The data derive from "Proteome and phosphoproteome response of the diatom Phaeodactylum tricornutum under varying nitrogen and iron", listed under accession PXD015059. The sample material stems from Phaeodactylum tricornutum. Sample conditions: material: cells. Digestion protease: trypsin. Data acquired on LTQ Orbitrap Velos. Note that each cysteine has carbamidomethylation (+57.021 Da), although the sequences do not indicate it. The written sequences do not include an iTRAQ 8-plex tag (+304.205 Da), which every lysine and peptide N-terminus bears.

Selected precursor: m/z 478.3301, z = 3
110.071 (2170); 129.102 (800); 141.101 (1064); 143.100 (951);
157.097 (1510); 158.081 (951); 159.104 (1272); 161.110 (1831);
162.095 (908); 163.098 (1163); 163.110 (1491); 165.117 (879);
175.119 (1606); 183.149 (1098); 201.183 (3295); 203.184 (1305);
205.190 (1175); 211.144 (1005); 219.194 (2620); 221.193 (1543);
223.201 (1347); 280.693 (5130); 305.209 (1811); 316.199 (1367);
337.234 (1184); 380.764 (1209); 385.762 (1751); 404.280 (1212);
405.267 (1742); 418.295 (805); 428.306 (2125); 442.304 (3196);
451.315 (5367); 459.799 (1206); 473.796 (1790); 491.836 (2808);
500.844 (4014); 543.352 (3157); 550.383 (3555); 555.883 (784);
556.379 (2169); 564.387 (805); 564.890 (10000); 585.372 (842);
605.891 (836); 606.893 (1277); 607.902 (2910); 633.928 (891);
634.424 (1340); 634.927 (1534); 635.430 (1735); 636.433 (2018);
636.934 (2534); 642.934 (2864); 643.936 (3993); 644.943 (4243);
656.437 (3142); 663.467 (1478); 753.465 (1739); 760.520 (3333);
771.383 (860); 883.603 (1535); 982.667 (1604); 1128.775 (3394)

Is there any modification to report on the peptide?
Negative.

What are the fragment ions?
- 280.693: b2^2+
- 305.209: whole tag
- 337.234: b3^2+
- 380.764: y4^2+
- 385.762: b4^2+
- 404.280: b1
- 442.304: b5^2+
- 451.315: y1
- 491.836: b6^2+
- 543.352: b2-NH3
- 550.383: y2
- 656.437: b3-NH3
- 663.467: y3
- 760.520: y4
- 883.603: b5
- 982.667: b6

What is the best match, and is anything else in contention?
- VRIPLVK: confident

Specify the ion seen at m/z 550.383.
The ion observed at m/z 550.383 is y2. It represents the last 2 residues (VK), charge 1+.

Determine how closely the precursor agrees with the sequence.
Error -4.6 ppm vs. calculated m/z 478.3323.

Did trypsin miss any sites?
1, located after R2.

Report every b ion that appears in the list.
b1, b2, b3, b4, b5 and b6.